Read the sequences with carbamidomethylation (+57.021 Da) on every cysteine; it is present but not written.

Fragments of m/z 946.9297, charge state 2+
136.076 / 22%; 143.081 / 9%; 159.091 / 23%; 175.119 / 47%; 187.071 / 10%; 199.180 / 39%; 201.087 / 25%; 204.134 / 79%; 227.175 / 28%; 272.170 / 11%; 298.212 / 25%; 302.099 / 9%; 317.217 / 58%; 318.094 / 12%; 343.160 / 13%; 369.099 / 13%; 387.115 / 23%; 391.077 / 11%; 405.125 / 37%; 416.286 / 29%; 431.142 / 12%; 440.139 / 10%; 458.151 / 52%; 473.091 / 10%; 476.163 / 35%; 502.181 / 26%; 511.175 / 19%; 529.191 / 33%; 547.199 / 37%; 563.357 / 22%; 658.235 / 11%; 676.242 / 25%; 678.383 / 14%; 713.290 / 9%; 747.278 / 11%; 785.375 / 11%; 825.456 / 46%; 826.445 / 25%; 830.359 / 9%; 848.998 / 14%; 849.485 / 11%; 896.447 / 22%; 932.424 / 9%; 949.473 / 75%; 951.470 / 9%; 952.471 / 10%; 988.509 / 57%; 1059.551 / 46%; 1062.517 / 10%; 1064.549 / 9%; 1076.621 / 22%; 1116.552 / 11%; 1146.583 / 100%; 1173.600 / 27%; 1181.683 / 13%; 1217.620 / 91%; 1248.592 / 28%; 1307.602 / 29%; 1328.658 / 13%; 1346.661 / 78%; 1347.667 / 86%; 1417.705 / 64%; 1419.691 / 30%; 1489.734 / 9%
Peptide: SSDDAAEASAYFDFVIGK - confident, 99%
Modified residues: none
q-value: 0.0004
Observed mass: 1891.845 Da
Residues whose order the peaks leave open: S1-D4, G17-K18
Annotation:
204.134,y2
317.217,y3
416.286,y4
563.357,y5
678.383,y6
825.456,y7
988.509,y8
1059.551,y9
1146.583,y10
1217.620,y11
1346.661,y12
1417.705,y13
405.125,b4
476.163,b5
547.199,b6
676.242,b7
747.278,b8
1328.658,y12-18
387.115,b4-18
458.151,b5-18
529.191,b6-18
658.235,b7-18
143.081,int(AA)
187.071,int(DA)
201.087,int(AE)
302.099,int(DDA)
318.094,int(SDD)
343.160,int(AAEA)
136.076,Y immonium
1347.667,y12 isotope

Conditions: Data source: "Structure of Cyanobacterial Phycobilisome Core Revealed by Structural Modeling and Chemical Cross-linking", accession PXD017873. Species: Synechocystis sp. PCC 6803 substr. GT-S. Sample details: treatment: BS3 chemical cross-linking. The protease used was trypsin. Acquisition was done on Q Exactive HF.